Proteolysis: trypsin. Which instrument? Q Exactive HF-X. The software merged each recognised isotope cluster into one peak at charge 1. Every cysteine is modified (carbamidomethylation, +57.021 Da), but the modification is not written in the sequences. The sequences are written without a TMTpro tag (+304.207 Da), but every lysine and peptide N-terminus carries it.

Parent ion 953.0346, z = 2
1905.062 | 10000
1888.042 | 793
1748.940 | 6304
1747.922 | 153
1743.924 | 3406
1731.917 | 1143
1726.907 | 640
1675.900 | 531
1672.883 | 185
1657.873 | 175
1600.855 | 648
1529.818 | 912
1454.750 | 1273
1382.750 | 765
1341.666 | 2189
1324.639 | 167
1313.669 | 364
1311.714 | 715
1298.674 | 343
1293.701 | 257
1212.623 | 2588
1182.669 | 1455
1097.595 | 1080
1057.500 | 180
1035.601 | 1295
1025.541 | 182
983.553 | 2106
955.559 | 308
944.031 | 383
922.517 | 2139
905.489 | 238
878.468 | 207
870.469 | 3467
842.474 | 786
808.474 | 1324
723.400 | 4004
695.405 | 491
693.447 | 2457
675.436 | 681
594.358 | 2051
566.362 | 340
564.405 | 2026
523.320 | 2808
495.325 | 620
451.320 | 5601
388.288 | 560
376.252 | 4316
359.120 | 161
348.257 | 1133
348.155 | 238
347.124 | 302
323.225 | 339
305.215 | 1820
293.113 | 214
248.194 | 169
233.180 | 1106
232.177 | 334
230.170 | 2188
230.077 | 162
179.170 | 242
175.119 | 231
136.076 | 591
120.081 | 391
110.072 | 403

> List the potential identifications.
AFAEFLNDEIK
Chance of being right: 99%

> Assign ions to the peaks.
| m/z | ion |
|---|---|
| 1905.06 | parent |
| 451.32 | y1 |
| 376.25 | b1 |
| 723.40 | b4 |
| 870.47 | b5 |
| 523.32 | b2 |
| 1212.62 | b8 |
| 693.45 | y3 |
| 1341.67 | b9 |
| 922.52 | y5 |
| 983.55 | b6 |
| 594.36 | b3 |
| 564.41 | y2 |
| 305.22 | intact tag |
| 1182.67 | y7 |
| 808.47 | y4 |
| 1035.60 | y6 |
| 1454.75 | b10 |
| 348.26 | a1 |
| 1097.60 | b7 |
| 1529.82 | y10 |
| 842.47 | a5 |
| 1382.75 | y9 |
| 1311.71 | y8 |
| 675.44 | y3-H2O |
| 495.33 | a2 |
| 695.41 | a4 |
| 120.08 | immonium F |
| 944.03 | parent-H2O++ |
| 1313.67 | a9 |
| 566.36 | a3 |
| 955.56 | a6 |
| 1293.70 | y8-H2O |
| 348.16 | int FAE |
| 905.49 | y5-NH3 |
| 1324.64 | b9-NH3 |
| 230.08 | int ND |
| 359.12 | int NDE |

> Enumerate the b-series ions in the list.
b1, b2, b3, b4, b5, b6, b7, b8, b9 and b10.

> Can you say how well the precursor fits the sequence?
The error is +0.3 ppm relative to the theoretical m/z of 953.0343.

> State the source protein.
Complement component 1 Q subcomponent-binding protein, mitochondrial (C1QBP, A0A9F2QAB6), residues 14 to 24.